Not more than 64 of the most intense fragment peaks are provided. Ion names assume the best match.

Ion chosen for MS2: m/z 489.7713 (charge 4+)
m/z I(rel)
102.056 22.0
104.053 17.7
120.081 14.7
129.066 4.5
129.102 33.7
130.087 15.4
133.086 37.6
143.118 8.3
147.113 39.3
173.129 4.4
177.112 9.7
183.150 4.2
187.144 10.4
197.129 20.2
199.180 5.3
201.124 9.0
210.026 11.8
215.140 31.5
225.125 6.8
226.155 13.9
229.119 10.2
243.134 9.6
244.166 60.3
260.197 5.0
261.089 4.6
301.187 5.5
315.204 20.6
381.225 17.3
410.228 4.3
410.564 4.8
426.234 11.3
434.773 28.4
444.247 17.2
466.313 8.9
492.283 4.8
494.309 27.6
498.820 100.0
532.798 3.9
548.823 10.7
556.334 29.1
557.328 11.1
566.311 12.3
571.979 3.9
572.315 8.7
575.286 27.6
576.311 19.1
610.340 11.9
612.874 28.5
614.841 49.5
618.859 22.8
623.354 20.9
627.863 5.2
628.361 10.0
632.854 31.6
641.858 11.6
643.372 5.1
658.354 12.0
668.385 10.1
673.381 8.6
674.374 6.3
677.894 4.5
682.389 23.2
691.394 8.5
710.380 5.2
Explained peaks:
- 147.11: y1 +K
- 244.17: y2 +P
- 315.20: y3 +A
- 444.25: y4 +E
- 575.29: y5 +M
- 566.31: y10^2+
- 614.84: y11^2+ +P
- 410.23: y11^3+
- 658.35: y12^2+ +S
- 571.98: y15^3+ +RLE
- 243.13: b2 +EL
- 641.86: b11^2+
- 691.39: b12^2+ +V
- 129.10: y1-18
- 130.09: y1-17
- 226.16: y2-18
- 426.23: y4-18
- 225.13: b2-18
- 381.23: b3-18
- 494.31: b4-18
- 623.35: b5-18
- 710.38: b6-18
- 532.80: b9-18^2+
- 576.31: b10-18^2+
- 632.85: b11-18^2+
- 682.39: b12-18^2+
- 102.06: a1
- 215.14: a2
- 173.13: int(SL-28)
- 201.12: int(SL)
- 261.09: int(ME)
- 104.05: M immonium
- 410.56: y11^3+ isotope
Top candidate: ELRLESPTRSLVMEAPK (confidence 0.99)
Molecular formula: C84H146N24O27S | Mass error: +2.6 ppm | Organism: Homo sapiens | Stretches of unproven order: E1-L2, R3-E5, T8-L11

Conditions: The material is from Homo sapiens. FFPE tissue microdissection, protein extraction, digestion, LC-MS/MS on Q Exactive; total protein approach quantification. Protein cleavage by trypsin. Fragmentation type: HCD.